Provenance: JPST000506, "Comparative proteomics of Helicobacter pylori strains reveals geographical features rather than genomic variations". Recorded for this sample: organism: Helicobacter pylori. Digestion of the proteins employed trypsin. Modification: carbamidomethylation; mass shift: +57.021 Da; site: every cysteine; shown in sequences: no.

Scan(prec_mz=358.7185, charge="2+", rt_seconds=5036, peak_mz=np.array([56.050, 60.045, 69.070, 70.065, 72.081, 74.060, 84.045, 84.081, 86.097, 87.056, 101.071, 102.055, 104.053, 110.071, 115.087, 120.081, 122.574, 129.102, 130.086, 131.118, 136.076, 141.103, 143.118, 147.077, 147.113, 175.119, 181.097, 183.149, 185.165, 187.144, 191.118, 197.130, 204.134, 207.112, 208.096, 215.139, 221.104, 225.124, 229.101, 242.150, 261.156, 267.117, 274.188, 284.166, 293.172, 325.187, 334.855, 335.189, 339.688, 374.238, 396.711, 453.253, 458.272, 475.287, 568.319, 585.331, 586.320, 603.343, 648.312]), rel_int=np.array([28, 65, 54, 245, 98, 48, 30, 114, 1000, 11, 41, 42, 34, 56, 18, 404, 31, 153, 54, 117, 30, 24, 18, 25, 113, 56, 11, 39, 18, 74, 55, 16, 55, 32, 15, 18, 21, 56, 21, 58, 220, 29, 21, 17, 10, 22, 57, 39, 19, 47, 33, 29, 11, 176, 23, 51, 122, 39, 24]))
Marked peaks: 147.11 [y1 +K] | 204.13 [y2 +G] | 261.16 [y3 +G] | 374.24 [y4 +I] | 475.29 [y5 +T] | 603.34 [y6 +Q] | 242.15 [b2 +IQ] | 129.10 [y1-H2O] | 130.09 [y1-NH3] | 585.33 [y6-H2O] | 586.32 [y6-NH3] | 293.17 [y6-H2O^2] | 225.12 [b2-NH3] | 325.19 [b3-H2O] | 187.14 [internal TI-CO] | 197.13 [internal TI-H2O] | 215.14 [internal TI] | 74.06 [Imm-T] | 84.05 [Imm-Q-NH3] | 84.08 [Imm-K-NH3] | 86.10 [Imm-L/I] | 101.07 [Imm-Q]
Best candidate: IQTIGGK
ID confidence: confident
Other candidates: none in contention
Mods: none | Monoisotopic mass: 715.4228 Da | Explained intensity: 57% | Bond coverage: 6 of 6 | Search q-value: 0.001 | Observed mass: 715.422 Da | Order not fixed by the main ion series: none